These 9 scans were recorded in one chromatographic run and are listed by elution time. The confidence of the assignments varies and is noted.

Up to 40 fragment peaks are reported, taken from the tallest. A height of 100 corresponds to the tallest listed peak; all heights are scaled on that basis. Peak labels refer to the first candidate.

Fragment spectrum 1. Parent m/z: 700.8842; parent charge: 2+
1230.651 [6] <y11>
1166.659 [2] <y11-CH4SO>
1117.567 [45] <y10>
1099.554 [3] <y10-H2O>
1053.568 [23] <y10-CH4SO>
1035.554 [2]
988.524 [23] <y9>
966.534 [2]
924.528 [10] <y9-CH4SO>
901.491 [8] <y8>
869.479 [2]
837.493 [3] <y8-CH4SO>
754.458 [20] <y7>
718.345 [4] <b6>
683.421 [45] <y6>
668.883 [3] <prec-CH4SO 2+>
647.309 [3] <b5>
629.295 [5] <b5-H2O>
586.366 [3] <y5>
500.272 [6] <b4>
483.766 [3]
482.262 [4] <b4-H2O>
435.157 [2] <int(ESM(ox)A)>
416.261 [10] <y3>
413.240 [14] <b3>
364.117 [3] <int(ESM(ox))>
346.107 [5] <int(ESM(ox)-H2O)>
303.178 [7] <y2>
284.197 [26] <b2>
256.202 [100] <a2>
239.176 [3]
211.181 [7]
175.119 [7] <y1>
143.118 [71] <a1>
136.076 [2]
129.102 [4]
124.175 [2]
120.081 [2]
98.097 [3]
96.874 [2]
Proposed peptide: (cam)-LIESM(ox)APGIIQR
Confidence in the match: 0.85
Close rivals: another sequence or form 0.15
Elemental formula: C60H105N17O19S
Precursor mass error: +3.2 ppm
Precursor neutral mass: 1399.754 Da

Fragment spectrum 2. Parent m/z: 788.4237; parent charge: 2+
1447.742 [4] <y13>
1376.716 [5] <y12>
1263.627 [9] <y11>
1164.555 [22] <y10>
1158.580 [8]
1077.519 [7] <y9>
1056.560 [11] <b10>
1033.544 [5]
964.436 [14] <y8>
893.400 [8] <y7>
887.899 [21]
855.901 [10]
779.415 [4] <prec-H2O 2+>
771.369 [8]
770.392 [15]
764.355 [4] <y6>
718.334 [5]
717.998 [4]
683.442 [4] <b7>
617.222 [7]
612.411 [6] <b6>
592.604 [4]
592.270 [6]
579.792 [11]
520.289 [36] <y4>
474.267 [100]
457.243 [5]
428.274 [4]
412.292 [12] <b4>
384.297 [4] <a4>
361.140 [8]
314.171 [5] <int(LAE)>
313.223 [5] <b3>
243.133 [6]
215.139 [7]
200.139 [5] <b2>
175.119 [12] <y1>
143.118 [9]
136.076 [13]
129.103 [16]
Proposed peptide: KALVSLAEEDPTFR
Confidence in the match: 0.99
Elemental formula: C70H114N18O23
Precursor mass error: +1.5 ppm
Precursor neutral mass: 1574.833 Da

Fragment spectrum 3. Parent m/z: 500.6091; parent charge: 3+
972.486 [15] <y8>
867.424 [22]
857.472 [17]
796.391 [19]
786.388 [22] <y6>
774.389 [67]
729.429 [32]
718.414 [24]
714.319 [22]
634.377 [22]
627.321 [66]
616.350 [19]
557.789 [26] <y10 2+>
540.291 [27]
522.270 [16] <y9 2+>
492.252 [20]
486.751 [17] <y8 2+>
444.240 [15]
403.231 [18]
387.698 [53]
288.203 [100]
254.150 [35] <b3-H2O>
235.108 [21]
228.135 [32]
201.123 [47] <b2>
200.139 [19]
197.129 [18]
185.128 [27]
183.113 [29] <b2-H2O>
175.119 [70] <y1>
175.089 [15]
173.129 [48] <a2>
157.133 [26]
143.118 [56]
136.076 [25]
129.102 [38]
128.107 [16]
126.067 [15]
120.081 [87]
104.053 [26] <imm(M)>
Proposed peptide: VTALAASVM(ox)DLHVR isolated at M+1
Confidence in the match: 0.85
Close rivals: another sequence or form 0.15
Elemental formula: C64H111N19O20S
Precursor neutral mass: 1498.805 Da (M+1 peak)

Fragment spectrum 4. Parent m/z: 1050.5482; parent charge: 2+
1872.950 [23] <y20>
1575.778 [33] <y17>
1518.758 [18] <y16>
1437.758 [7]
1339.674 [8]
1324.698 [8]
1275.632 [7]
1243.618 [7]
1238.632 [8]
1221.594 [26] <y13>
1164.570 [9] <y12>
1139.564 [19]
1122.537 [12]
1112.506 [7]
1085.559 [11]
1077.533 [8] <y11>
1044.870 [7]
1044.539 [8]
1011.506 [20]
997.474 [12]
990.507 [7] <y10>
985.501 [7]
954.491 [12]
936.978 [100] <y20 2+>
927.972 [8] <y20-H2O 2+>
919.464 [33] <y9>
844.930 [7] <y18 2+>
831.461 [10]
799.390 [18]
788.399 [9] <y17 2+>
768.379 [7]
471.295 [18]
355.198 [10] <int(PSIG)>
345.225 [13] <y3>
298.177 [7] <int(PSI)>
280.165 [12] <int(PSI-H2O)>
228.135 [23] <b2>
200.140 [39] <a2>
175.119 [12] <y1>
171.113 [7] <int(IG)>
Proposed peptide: (cam)-AVPSIGPSLGSSAPGFGTDGIR
Confidence in the match: 0.35
Close rivals: another sequence or form 0.65
Precursor neutral mass: 2099.082 Da

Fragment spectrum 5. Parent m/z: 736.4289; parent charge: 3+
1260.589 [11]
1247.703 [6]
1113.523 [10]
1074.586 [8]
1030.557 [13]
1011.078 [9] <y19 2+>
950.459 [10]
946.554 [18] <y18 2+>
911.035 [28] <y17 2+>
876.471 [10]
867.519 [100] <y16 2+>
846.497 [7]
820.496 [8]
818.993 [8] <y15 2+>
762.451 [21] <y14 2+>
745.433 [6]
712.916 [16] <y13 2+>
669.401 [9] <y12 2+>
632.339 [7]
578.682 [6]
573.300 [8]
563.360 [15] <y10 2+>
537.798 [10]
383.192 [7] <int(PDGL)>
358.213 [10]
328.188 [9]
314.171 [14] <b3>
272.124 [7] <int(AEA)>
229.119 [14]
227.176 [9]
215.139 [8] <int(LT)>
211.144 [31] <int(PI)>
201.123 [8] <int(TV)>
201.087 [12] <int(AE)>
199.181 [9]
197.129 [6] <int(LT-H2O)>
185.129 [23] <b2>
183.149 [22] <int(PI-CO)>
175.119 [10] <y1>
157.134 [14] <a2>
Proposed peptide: LAEASPIVSPDGLTVTIPLRR isolated at M+2
Confidence in the match: 0.99
Elemental formula: C98H169N27O30
Precursor neutral mass: 2206.265 Da (M+2 peak)

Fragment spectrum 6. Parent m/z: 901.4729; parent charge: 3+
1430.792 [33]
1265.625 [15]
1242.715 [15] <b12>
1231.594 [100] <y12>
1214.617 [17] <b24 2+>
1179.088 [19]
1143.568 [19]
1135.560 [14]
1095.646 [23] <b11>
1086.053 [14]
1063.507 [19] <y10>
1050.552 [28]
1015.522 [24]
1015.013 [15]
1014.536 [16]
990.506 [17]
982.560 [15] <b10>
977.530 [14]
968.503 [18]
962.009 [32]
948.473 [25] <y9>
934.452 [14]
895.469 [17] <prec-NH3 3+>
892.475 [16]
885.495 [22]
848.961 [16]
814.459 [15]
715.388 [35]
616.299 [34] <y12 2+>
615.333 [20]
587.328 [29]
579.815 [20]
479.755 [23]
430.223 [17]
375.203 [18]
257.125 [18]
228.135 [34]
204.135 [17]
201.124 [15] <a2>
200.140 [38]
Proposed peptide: DLGKPLGSTLLFVQ(deam)PADGSTEVNSVR isolated at M+1
Confidence in the match: 0.70
Close rivals: DLGKPLGSTLLFVQPADGSTEVNSVR isolated at M+2 0.20
The 1 Da shift has two readings: isotope or deamidation.
Precursor neutral mass: 2701.397 Da (M+1 peak)

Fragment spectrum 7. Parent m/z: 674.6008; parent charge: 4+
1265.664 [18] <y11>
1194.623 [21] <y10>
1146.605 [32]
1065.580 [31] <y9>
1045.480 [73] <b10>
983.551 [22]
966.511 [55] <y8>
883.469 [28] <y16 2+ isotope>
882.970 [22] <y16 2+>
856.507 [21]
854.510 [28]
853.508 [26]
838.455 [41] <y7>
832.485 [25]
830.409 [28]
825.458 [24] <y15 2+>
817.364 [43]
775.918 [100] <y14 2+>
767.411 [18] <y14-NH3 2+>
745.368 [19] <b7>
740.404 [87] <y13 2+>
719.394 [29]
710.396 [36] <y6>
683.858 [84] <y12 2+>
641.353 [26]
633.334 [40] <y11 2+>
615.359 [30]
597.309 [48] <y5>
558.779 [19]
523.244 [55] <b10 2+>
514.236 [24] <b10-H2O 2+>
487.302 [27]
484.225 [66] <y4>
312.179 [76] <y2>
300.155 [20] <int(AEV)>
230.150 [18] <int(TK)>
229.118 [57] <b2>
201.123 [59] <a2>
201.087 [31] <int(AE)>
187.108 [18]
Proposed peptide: VETKN(deam)TAGQDVALTAEVQQLLGDHR isolated at M+1
Confidence in the match: 0.85
Close rivals: another sequence or form 0.15
Elemental formula: C113H188N34O42
Precursor neutral mass: 2694.374 Da (M+1 peak)

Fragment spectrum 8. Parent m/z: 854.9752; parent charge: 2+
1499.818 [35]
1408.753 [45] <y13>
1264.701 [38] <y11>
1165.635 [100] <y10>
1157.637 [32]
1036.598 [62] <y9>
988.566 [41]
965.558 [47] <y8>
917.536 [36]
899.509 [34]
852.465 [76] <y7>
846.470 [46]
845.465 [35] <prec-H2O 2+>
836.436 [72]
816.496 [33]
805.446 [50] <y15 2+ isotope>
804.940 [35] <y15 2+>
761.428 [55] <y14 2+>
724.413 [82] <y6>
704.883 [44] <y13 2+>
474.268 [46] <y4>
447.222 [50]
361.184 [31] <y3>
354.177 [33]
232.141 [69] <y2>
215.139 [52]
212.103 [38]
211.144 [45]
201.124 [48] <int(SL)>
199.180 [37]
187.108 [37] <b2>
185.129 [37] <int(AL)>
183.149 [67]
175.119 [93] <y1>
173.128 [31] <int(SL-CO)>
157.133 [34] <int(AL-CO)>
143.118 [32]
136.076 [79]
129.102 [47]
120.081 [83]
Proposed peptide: VSLGSVEALQHLLEGR isolated at M+1
Confidence in the match: 0.99
Elemental formula: C74H126N22O24
Precursor neutral mass: 1707.936 Da (M+1 peak)

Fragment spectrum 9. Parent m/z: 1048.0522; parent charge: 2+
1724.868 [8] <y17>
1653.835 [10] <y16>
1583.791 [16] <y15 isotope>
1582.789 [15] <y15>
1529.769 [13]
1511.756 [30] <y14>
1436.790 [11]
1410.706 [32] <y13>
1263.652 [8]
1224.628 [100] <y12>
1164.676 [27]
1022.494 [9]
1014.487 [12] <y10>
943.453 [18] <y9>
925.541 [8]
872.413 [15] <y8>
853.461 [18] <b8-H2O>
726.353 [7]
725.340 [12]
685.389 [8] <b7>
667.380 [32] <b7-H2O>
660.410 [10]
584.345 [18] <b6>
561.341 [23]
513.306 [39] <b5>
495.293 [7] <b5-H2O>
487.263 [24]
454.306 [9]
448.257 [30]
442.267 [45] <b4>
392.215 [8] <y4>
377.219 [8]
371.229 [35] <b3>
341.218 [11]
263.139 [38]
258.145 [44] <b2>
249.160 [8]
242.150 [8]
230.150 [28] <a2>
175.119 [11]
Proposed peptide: (cam)-SLLAAATWPLAAFGEFTSGK
Confidence in the match: 0.70
Close rivals: another sequence or form 0.30
Precursor neutral mass: 2094.090 Da

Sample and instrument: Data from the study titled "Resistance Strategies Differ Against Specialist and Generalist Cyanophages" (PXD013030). The sample: organism: Synechococcus; treatment: cyanophage infection. Peptides were generated by digestion with trypsin. Measured on Q Exactive (HCD).